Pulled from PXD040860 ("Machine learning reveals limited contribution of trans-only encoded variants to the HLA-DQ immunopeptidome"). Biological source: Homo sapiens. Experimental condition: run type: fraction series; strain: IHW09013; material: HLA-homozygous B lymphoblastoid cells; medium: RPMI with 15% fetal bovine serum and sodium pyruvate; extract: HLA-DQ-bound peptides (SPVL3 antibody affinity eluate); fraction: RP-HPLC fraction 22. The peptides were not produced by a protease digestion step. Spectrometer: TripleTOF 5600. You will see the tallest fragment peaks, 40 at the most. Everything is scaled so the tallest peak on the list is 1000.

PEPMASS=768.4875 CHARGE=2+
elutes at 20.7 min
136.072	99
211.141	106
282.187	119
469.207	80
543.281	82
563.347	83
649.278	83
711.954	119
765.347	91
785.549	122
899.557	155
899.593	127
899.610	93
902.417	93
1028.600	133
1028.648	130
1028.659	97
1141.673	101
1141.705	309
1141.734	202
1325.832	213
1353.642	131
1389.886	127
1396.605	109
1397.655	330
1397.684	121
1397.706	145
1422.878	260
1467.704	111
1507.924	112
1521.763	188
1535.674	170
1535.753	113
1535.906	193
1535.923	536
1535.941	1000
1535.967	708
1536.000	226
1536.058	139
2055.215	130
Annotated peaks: y6 (785.55), y7 (899.59), y8 (1028.60), y9 (1141.71), y11 (1325.83), y12 (1422.88), y12(2+) (711.95), b2 (211.14), b3 (282.19), b12 (1389.89), prec (1535.97)
Rank 1: LPALLENLKLRKQ
Confidence: 99%
Mods: none | Theoretical neutral mass: 1534.9559 Da | Error: +3.0 ppm | Backbone bonds with an ion: 8 of 12 | Protein: Transferrin receptor protein 1 (TFRC, P02786) | Position in protein: 709-721 | Organism: Homo sapiens | Order taken from the database: L8-K12